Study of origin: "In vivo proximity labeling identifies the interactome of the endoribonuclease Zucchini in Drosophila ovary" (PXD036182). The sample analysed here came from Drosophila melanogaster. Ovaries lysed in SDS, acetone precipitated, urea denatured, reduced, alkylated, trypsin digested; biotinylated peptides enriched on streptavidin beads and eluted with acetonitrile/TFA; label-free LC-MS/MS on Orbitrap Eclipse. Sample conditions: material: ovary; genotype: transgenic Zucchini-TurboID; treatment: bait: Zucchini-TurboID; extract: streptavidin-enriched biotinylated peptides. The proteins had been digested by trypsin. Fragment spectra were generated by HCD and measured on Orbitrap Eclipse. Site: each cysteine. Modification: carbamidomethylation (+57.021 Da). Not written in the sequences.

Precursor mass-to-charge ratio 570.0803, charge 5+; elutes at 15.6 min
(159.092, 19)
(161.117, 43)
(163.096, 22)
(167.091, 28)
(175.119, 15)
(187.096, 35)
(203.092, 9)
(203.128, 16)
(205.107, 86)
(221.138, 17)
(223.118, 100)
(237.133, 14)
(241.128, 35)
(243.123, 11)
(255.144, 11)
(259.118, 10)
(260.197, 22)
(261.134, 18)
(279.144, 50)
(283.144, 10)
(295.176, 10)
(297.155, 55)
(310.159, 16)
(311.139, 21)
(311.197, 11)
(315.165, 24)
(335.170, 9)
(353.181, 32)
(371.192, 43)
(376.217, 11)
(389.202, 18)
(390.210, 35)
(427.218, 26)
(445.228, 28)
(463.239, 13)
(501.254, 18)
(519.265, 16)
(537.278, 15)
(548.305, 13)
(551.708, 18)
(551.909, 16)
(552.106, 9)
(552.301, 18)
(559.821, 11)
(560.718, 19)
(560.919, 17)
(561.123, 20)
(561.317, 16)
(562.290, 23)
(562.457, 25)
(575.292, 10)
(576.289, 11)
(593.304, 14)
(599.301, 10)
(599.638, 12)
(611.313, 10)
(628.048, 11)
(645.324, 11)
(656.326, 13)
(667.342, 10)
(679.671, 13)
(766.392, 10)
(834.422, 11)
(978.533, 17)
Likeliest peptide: RNNRQAYAVSELAGHQTSAESWGTGR (prob. 90%)
Modifications: none | Elemental formula: C118H184N42O41 | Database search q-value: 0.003 | Neutral mass: 2845.365 Da | Order not fixed by the main ion series: R1-E11, L12-H15, T17-S21, G23-G25
Peak assignments:
(159.092, 19) imm W
(161.117, 43) n/a
(163.096, 22) n/a
(167.091, 28) n/a
(175.119, 15) y1+
(187.096, 35) y4-NH3++
(203.092, 9) n/a
(203.128, 16) n/a
(205.107, 86) n/a
(221.138, 17) n/a
(223.118, 100) n/a
(237.133, 14) n/a
(241.128, 35) n/a
(243.123, 11) n/a
(255.144, 11) n/a
(259.118, 10) n/a
(260.197, 22) n/a
(261.134, 18) n/a
(279.144, 50) n/a
(283.144, 10) n/a
(295.176, 10) n/a
(297.155, 55) n/a
(310.159, 16) n/a
(311.139, 21) n/a
(311.197, 11) n/a
(315.165, 24) n/a
(335.170, 9) n/a
(353.181, 32) n/a
(371.192, 43) n/a
(376.217, 11) n/a
(389.202, 18) n/a
(390.210, 35) y4+
(427.218, 26) n/a
(445.228, 28) n/a
(463.239, 13) n/a
(501.254, 18) n/a
(519.265, 16) n/a
(537.278, 15) n/a
(548.305, 13) n/a
(551.708, 18) n/a
(551.909, 16) n/a
(552.106, 9) n/a
(552.301, 18) n/a
(559.821, 11) n/a
(560.718, 19) n/a
(560.919, 17) n/a
(561.123, 20) n/a
(561.317, 16) n/a
(562.290, 23) n/a
(562.457, 25) n/a
(575.292, 10) n/a
(576.289, 11) y5+
(593.304, 14) n/a
(599.301, 10) b16+++
(599.638, 12) b16+++ iso1
(611.313, 10) n/a
(628.048, 11) n/a
(645.324, 11) b11++
(656.326, 13) n/a
(667.342, 10) n/a
(679.671, 13) n/a
(766.392, 10) n/a
(834.422, 11) b15++
(978.533, 17) n/a